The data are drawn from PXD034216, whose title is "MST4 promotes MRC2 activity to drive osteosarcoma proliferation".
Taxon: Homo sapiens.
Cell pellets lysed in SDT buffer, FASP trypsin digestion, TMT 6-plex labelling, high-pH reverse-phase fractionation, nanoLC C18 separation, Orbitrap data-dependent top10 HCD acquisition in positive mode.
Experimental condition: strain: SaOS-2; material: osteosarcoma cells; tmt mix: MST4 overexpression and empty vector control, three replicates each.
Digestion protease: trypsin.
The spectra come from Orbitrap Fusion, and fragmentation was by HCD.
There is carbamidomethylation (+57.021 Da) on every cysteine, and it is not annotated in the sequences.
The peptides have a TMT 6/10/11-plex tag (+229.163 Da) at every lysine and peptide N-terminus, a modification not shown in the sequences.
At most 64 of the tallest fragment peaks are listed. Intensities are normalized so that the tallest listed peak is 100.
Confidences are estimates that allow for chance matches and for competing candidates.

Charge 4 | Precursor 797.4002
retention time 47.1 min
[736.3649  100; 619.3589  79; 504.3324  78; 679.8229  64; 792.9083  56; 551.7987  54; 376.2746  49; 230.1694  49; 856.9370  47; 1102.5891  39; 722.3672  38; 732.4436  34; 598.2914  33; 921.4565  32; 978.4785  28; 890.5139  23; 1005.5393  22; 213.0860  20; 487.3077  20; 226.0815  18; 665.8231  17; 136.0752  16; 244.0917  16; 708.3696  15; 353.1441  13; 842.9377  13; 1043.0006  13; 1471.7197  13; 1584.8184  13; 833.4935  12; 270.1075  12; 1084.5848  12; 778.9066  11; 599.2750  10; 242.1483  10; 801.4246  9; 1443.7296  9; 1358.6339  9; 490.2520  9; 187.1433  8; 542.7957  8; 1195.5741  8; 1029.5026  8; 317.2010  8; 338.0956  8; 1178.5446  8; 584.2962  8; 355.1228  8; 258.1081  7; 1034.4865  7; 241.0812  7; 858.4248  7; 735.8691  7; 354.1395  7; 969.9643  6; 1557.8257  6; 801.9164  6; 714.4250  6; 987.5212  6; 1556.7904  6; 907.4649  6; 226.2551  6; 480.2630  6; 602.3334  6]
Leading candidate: SYIDRDSEYLLQENEPDGTLDQK (prob. 99%)
PTMs: only the fixed ones
Calculated mass: 3185.5770 Da
Cleavages seen: 19 of 22
Protein match: ATP-dependent DNA/RNA helicase DHX36 (DHX36, Q9H2U1)
Residues: 161-183
Measured neutral mass: 3185.572 Da
Peak annotations:
ion	m/z
imm(Y)	136.0752
PD internal	213.0860
EN-H2O internal	226.0815
cleaved tag	230.1694
LQ internal	242.1483
EN internal	244.0917
QE internal	258.1081
PDG internal	270.1075
b1	317.2010
y1	376.2746
b2	480.2630
y2-NH3	487.3077
b6++	490.2520
y2	504.3324
y8-H2O++	542.7957
y8++	551.7987
b8++	598.2914
y3-NH3	602.3334
y3	619.3589
b9++	679.8229
b4	708.3696
y4	732.4436
b10++	736.3649
b11++	792.9083
y5	833.4935
b12++	856.9370
y6	890.5139
b13++	921.4565
b14-NH3++	969.9643
b14++	978.4785
y7-H2O	987.5212
y7	1005.5393
b15-NH3++	1034.4865
b15++	1043.0006
y8-H2O	1084.5848
y8	1102.5891
b8-NH3	1178.5446
b8	1195.5741
b9	1358.6339
a10	1443.7296
b10	1471.7197
b11	1584.8184